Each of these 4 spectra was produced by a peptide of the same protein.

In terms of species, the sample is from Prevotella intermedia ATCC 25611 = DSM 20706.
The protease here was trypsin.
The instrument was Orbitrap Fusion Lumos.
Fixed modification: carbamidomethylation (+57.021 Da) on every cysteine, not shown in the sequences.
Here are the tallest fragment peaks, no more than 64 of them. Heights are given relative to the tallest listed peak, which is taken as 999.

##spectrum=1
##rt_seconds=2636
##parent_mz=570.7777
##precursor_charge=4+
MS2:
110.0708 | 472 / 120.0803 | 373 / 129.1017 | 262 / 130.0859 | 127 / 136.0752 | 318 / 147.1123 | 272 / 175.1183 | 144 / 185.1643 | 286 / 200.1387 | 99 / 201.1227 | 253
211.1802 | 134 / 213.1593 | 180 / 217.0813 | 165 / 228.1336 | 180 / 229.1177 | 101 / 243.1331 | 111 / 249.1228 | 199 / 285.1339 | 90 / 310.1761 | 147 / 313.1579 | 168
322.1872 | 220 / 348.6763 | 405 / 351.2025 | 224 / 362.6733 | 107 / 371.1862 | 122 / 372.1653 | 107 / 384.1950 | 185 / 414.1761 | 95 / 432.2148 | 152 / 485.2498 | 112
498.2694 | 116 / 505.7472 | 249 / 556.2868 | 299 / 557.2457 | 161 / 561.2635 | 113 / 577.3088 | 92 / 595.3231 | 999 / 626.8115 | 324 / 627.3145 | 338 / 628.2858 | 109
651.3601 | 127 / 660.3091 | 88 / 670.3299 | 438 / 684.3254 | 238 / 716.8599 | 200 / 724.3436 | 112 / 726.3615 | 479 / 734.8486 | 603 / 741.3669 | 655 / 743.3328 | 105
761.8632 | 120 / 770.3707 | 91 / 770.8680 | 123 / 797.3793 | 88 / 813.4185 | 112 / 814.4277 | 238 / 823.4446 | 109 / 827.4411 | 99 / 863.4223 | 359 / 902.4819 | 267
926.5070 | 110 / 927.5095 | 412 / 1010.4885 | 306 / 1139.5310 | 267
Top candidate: LAHYANAATDIEFHMPFGFK [0.99]
Peaks accounted for: y1 147.11, y3 351.20, y4 498.27, y5 595.32, y6 726.36, y7 863.42, y7^2 432.21, y8 1010.49, y8^2 505.75, y9 1139.53, y10^2 626.81, y11^2 684.33, y12^2 734.85, y13^2 770.37, b3 322.19, b4 485.25, b5 556.29, b6 670.33, b7 741.37, b7^2 371.19, y1-H2O 129.10, y1-NH3 130.09, y9-H2O^2 561.26, y14-NH3^2 797.38, b7-NH3 724.34, b7-NH3^2 362.67, int. DI-CO 201.12, int. TD 217.08, int. DI 229.12, int. IE 243.13, int. FH 285.13, int. AHY 372.17, int. EFH 414.18, H immonium 110.07, F immonium 120.08, Y immonium 136.08, y10^2 iso1 627.31, y13^2 iso1 770.87

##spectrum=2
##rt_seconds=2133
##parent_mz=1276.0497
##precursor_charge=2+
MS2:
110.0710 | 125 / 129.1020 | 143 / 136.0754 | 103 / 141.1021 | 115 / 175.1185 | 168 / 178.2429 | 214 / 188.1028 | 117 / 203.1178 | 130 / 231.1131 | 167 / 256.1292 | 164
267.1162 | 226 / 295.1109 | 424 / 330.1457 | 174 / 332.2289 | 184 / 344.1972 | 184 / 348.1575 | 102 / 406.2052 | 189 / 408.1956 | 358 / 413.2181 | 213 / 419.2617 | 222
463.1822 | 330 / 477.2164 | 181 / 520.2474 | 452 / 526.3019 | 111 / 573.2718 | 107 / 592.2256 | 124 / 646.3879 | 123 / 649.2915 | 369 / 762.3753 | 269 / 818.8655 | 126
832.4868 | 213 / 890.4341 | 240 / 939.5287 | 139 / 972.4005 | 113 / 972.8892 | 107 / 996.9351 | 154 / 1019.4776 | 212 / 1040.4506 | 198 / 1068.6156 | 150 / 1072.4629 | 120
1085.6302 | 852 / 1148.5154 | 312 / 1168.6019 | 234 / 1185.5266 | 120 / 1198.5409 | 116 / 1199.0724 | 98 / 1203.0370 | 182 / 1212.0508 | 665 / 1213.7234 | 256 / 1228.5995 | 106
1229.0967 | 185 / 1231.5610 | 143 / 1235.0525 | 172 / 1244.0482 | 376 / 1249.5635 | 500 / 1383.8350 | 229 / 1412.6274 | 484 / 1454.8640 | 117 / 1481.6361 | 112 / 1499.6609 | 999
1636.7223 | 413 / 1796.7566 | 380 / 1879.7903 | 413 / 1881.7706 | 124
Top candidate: M(+15.99)FLSIM(+15.99)CHSYTEEQLENGSSR [0.99]
Peaks accounted for: y1 175.12, y4 406.21, y5 520.25, y6 649.29, y7 762.38, y8 890.43, y9 1019.48, y10 1148.52, y11 1249.56, y12 1412.63, y13 1499.66, y14 1636.72, y14^2 818.87, y15 1796.76, y16^2 972.40, y18^2 1072.46, b2 295.11, b3 408.20, y11-H2O 1231.56, y16-CH4SO 1879.79, y18-CH4SO^2 1040.45, b2-CH4SO 231.11, b3-CH4SO 344.20, b4-H2O 477.22, a2 267.12, precursor-CH4SO^2 1244.05, int. SIM(+15.99) 348.16, H immonium 110.07, Y immonium 136.08

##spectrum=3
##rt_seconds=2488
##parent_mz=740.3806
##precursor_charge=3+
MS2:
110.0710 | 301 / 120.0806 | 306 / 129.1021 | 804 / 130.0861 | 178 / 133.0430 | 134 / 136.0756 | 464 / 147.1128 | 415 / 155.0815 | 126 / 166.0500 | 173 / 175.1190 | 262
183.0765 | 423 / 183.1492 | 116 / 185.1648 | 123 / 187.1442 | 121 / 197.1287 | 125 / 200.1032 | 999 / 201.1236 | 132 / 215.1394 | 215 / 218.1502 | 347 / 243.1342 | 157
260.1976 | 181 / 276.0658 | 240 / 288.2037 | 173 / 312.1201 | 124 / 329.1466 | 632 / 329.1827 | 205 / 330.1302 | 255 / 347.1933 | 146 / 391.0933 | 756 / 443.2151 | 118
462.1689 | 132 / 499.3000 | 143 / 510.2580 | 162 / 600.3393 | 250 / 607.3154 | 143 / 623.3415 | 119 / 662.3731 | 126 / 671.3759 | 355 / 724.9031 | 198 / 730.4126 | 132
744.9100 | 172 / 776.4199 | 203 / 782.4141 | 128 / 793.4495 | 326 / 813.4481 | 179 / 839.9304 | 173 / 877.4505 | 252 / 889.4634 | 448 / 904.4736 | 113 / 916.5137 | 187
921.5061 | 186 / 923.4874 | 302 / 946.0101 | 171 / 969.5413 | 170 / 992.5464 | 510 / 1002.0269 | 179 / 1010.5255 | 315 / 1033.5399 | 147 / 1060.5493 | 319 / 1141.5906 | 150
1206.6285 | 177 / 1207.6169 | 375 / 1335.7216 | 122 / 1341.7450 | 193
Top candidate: AQEIVDDLKFHFNTTIEAK [0.99]
Peaks accounted for: y1 147.11, y2 218.15, y3 347.19, y6 662.37, y7 776.42, y8 923.49, y9 1060.55, y10 1207.62, y11 1335.72, y12^2 724.90, y13^2 782.41, y14^2 839.93, y15^2 889.46, y16^2 946.01, y17^2 1010.53, b2 200.10, b3 329.15, y1-H2O 129.10, y1-NH3 130.09, y2-NH3 201.12, y3-H2O 329.18, y17-NH3^2 1002.03, b2-NH3 183.08, b3-NH3 312.12, b10-H2O 1141.59, int. TI-CO 187.14, int. TI-H2O 197.13, int. TI 215.14, int. EI 243.13, int. VDD 330.13, int. IVDD 443.22, H immonium 110.07, F immonium 120.08

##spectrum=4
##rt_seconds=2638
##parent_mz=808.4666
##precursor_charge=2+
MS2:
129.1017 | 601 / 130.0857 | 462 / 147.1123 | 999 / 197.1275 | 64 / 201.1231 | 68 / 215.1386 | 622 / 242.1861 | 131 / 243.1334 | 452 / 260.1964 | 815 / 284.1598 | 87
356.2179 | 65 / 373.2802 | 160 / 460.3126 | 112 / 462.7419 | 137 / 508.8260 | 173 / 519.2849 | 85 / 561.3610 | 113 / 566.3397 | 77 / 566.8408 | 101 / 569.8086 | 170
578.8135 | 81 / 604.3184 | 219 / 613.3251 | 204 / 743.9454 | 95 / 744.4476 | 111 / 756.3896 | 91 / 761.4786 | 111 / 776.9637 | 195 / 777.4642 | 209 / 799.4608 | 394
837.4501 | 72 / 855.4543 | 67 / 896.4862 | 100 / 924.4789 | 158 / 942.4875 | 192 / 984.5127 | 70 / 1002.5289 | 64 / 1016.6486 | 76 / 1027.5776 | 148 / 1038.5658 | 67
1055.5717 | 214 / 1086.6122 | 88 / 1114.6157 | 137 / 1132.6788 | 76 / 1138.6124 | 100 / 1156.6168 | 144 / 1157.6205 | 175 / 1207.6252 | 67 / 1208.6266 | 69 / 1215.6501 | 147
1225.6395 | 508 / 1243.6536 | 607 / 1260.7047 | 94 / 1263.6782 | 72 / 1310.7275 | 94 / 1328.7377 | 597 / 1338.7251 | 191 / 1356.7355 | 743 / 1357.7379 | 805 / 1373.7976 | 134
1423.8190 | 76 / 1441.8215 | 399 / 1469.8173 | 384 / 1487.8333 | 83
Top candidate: EIIEDRVSITSLLK [0.99]
Peaks accounted for: y1 147.11, y2 260.20, y3 373.28, y4 460.31, y5 561.36, y7 761.48, y9 1016.65, y9^2 508.83, y10^2 566.34, y11 1260.70, y12 1373.80, y13^2 743.95, b2 243.13, b3 356.22, b6 756.39, b7 855.45, b8 942.49, b9 1055.57, b10 1156.62, b10^2 578.81, b11 1243.65, b12 1356.74, b13 1469.82, y1-H2O 129.10, y1-NH3 130.09, y2-H2O 242.19, y7-NH3 744.45, b7-H2O 837.45, b8-H2O 924.48, b8-H2O^2 462.74, b9-H2O^2 519.28, b10-H2O 1138.61, b10-H2O^2 569.81, b11-H2O 1225.64, b11-H2O^2 613.33, b12-H2O 1338.73, a2 215.14, a9 1027.58, a11 1215.65, a12 1328.74, a13 1441.82, precursor-H2O^2 799.46, int. SI 201.12, y10^2 iso1 566.84, b10 iso1 1157.62, b12 iso1 1357.74

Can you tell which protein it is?
Glycine--tRNA ligase (glyQS, A0A2G8IB27).

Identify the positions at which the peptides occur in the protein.
LAHYANAATDIEFHMPFGFK (311-330), MFLSIMCHSYTEEQLENGSSR (379-399), AQEIVDDLKFHFNTTIEAK (428-446), EIIEDRVSITSLLK (497-510).

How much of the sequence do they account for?
They cover 14% of the protein, 74 of its 516 residues.